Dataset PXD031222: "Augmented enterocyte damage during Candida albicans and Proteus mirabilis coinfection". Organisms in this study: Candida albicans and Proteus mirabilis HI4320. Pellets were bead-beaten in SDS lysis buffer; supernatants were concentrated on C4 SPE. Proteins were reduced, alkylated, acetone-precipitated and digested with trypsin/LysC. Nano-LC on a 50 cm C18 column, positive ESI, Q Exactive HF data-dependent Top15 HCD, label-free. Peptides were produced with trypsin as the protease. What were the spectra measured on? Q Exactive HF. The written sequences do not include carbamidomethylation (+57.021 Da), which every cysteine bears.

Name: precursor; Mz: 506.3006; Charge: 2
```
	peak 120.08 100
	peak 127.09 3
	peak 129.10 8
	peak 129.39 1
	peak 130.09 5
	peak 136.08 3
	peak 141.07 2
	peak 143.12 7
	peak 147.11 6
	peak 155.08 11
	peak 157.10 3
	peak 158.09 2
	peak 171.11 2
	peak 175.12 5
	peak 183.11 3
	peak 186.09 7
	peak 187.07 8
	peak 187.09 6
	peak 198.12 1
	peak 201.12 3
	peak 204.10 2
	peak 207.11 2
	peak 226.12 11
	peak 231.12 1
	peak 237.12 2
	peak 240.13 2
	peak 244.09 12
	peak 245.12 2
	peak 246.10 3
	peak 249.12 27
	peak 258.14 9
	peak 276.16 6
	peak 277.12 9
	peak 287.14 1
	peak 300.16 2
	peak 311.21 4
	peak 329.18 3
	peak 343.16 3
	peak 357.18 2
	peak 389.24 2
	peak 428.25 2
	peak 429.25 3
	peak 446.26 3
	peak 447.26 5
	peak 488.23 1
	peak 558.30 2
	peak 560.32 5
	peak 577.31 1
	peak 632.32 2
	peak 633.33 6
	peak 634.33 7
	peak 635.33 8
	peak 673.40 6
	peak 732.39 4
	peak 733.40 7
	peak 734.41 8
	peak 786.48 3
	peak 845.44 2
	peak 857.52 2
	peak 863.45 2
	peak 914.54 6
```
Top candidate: PGAILINASR - high
Modified residues: none | Molecular formula: C44H78N14O13 | Calculated mass: 1010.5873 Da | Precursor error: -0.6 ppm | Cleavages seen: 6 of 9 | Source protein: D-3-phosphoglycerate dehydrogenase (serA, B4F0P9) | Position in protein: 231-240 | Protein's organism: Proteus mirabilis | Precursor neutral mass: 1010.587 Da | Order taken from the database: I6-S9
Matched peaks:
a2+: 127.09
b2+: 155.08
y1-NH3+: 158.09
y1+: 175.12
a3+: 198.12
b3+: 226.12
y2-NH3+: 245.12
y5+: 560.32
y6+: 673.40
y7+: 786.48
y8+: 857.52
y9+: 914.54